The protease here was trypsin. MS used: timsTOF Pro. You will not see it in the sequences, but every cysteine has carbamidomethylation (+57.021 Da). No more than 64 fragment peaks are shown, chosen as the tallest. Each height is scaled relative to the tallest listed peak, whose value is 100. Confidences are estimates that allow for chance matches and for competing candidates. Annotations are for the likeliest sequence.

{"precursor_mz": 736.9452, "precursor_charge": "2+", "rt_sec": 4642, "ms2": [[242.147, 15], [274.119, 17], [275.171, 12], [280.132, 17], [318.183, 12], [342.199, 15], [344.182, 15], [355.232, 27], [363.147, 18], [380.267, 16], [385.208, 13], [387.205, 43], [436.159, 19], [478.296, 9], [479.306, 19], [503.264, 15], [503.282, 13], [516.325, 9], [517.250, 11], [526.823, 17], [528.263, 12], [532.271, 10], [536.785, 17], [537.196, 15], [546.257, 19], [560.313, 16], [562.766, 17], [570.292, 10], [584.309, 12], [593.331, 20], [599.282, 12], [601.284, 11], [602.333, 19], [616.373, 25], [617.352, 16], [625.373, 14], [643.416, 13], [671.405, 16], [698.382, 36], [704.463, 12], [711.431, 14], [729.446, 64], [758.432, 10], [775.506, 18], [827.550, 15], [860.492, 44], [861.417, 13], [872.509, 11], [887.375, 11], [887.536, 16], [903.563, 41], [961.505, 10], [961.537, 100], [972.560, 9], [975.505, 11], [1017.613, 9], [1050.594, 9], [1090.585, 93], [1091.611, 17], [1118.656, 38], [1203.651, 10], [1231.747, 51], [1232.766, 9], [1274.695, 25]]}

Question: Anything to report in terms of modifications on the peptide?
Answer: No, nothing to report.

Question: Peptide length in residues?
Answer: Residue count: 13.

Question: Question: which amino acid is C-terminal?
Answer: Lysine [K].

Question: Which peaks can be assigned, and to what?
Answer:
- b2, 242.15
- b3, 355.23
- y4, 478.30
- y11^2, 616.37
- y12-H2O^2, 671.41
- b6, 698.38
- y6, 704.46
- y7, 775.51
- y8, 903.56
- y9, 1017.61
- y10, 1118.66
- y11, 1231.75

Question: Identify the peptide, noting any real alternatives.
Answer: IQLTNQAIIAFIK (99%)

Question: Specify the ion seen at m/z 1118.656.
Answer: You are looking at y10 at m/z 1118.656, which corresponds to the last 10 residues (TNQAIIAFIK), charge 1+.